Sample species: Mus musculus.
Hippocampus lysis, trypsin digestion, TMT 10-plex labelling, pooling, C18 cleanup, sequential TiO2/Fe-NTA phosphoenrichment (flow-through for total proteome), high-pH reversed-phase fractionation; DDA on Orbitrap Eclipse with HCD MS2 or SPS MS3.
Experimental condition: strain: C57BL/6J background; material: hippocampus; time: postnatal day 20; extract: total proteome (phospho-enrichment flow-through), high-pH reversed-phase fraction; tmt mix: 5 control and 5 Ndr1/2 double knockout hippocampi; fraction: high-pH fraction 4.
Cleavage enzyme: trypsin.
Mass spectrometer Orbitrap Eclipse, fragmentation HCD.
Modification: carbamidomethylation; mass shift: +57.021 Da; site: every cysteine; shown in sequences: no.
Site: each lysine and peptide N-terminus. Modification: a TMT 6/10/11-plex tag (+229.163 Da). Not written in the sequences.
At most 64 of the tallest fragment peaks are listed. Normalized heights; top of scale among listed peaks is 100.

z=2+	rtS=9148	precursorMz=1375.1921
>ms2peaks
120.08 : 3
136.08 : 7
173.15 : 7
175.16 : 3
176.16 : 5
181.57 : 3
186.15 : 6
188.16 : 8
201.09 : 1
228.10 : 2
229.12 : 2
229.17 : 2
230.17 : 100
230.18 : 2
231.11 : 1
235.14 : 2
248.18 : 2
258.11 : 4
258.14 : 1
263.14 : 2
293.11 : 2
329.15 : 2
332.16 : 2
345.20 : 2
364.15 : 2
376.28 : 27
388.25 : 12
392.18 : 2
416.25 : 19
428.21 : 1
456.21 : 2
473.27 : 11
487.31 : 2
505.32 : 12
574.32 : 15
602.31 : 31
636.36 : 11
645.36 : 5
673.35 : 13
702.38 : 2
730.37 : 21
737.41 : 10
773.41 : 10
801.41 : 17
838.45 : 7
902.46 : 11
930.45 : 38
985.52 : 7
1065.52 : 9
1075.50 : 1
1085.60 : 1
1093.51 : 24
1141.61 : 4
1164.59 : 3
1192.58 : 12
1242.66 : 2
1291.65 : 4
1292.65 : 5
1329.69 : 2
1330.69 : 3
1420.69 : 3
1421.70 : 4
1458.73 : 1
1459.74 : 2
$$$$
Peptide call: WGEAGAEYVVESTGVFTTMEK (confidence 99%)
Molecular formula: C118[13C]8H191N25[15N]2O39S | Backbone bonds with an ion: 19 of 20 | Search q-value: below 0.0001 | Precursor neutral mass: 2748.370 Da | Order taken from the database: G14-V15
Interpreted peaks: Imm-F 120.08, Imm-Y 136.08, int(EA) 201.09, int(VE) 229.12, tag ion 230.17, int(YV-CO) 235.14, int(GEA) 258.11, int(TGV) 258.14, int(YV) 263.14, int(EY) 293.11, int(EAGA) 329.15, int(AEY) 364.15, y1 376.28, a1 388.25, int(EYV) 392.18, b1 416.25, b2 473.27, y2-H2O 487.31, y2 505.32, a3 574.32, b3 602.31, y3 636.36, a4 645.36, b4 673.35, a5 702.38, b5 730.37, y4 737.41, a6 773.41, b6 801.41, y5 838.45, a7 902.46, b7 930.45, y6 985.52, a8 1065.52, b8-H2O 1075.50, b8 1093.51, y8 1141.61, a9 1164.59, b9 1192.58, y9 1242.66, b10 1291.65, b10+i 1292.65, y10 1329.69, y10+i 1330.69, b11 1420.69, b11+i 1421.70, y11 1458.73, y11+i 1459.74